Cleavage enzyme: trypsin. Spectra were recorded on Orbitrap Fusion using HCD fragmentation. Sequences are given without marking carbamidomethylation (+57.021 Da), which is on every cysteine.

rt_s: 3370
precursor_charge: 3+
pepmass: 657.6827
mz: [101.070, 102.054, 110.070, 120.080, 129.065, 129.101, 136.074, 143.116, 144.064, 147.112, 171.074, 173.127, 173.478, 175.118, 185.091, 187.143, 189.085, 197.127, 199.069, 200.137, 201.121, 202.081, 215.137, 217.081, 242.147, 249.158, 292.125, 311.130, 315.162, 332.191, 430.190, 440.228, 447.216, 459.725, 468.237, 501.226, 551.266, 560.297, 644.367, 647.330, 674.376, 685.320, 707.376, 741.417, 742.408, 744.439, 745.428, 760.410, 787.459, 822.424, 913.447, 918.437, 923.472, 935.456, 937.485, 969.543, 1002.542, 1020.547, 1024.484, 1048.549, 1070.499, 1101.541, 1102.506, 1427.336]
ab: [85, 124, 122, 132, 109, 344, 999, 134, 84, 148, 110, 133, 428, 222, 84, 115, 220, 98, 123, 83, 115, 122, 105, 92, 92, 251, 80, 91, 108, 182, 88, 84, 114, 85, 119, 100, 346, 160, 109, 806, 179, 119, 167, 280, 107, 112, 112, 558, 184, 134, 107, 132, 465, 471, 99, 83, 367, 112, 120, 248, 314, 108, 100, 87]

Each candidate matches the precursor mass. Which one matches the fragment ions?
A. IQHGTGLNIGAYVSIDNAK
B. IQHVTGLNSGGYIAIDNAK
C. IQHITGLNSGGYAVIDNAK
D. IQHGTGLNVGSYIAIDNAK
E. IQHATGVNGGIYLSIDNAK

Choice E (IQHATGVNGGIYLSIDNAK). Matched b and y ions: 7 for A, 6 for B, 5 for C, 7 for D and 12 for E.

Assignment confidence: 99%
Fragment ions:
imm. Q	101.070
imm. H	110.070
y1-H2O	129.101
imm. Y	136.074
y1	147.112
y2-H2O	200.137
y2-NH3	201.121
b2	242.147
y3-NH3	315.162
y3	332.191
y4-NH3	430.190
y4	447.216
b10-NH3(2+)	459.725
b10(2+)	468.237
y5	560.297
y6	647.330
b7	707.376
y7-H2O	742.408
y7	760.410
b10-NH3	918.437
y8	923.472
b10	935.456
a11	1020.547
b11	1048.549